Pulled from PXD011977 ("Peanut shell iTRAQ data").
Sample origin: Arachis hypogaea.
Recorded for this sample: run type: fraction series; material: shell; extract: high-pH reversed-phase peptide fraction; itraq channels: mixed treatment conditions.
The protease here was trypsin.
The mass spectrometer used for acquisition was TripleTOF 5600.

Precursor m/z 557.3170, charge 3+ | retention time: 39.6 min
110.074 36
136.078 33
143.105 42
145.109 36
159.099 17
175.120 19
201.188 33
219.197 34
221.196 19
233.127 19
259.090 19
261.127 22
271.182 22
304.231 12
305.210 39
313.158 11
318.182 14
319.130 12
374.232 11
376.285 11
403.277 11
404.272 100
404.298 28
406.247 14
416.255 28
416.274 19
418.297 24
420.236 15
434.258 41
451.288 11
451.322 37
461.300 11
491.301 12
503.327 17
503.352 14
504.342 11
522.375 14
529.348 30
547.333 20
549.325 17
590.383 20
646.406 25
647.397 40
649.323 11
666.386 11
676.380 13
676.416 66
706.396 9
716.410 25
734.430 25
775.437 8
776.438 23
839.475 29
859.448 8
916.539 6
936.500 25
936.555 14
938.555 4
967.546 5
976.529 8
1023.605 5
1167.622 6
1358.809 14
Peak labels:
imm(Y) 136.078
y1 175.120
y2-NH3 271.182
FLG internal 318.182
a1 376.285
y4 416.255
y7++ 420.236
b2 503.352
y5 529.348
b3 590.383
b4 647.397
y6 676.416
b5-H2O 716.410
b5 734.430
y7 839.475
b7-H2O 976.529
y11 1167.622
Interpretation: [iTRAQ8plex]-VVSGSPYFLGAIR
Reliability: 0.99
PTMs: an iTRAQ 8-plex tag on the N-terminus
Molecular formula: C71[13C]7H124N19[15N]O20
Calculated monoisotopic mass: 1668.9506 Da
Mass error: -12.8 ppm
Explained intensity: 30%
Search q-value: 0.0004
Source protein: Uncharacterized protein (Ahy_A05g023777, A0A445D4P0)
Protein positions: 31-43
Organism: Arachis hypogaea
Precursor neutral mass: 1668.929 Da
Stretches of unproven order: V1-V2, G10-I12